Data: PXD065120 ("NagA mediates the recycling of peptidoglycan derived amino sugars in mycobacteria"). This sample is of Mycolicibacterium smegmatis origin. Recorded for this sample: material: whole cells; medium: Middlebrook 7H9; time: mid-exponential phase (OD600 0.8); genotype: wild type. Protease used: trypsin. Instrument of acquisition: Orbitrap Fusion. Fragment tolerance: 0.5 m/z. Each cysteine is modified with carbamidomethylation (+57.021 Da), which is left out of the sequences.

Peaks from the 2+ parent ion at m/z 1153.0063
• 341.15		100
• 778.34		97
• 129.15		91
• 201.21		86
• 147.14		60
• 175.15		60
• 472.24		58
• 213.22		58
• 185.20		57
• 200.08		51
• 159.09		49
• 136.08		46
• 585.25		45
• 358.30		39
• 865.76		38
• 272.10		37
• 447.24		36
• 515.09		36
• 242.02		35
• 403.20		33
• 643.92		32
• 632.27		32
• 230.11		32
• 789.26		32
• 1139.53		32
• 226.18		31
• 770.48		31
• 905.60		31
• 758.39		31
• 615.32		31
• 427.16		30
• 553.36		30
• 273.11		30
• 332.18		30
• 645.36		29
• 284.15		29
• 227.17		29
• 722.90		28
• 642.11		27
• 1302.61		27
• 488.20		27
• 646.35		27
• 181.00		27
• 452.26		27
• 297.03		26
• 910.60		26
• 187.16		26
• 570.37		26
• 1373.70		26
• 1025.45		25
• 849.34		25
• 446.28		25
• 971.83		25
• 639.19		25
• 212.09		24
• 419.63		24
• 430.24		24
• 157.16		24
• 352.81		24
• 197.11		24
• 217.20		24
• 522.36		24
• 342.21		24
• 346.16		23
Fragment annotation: 147.14 -> y1 +K; 447.24 -> y3 +NW; 778.34 -> y6 +PSF; 1025.45 -> y8 +CS; 1139.53 -> y9 +N; 570.37 -> y9^2; 1302.61 -> y10 +Y; 1373.70 -> y11 +A; 201.21 -> b2 +AE; 129.15 -> y1-H2O; 430.24 -> y3-NH3; 427.16 -> b4-H2O; 136.08 -> immonium Y; 159.09 -> immonium W
Candidates: {"AEFPDQMLAYNCSPSFNWK": 0.99}
Mods: only the fixed ones | Theoretical neutral mass: 2303.9980 Da | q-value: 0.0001 | Observed mass: 2303.998 Da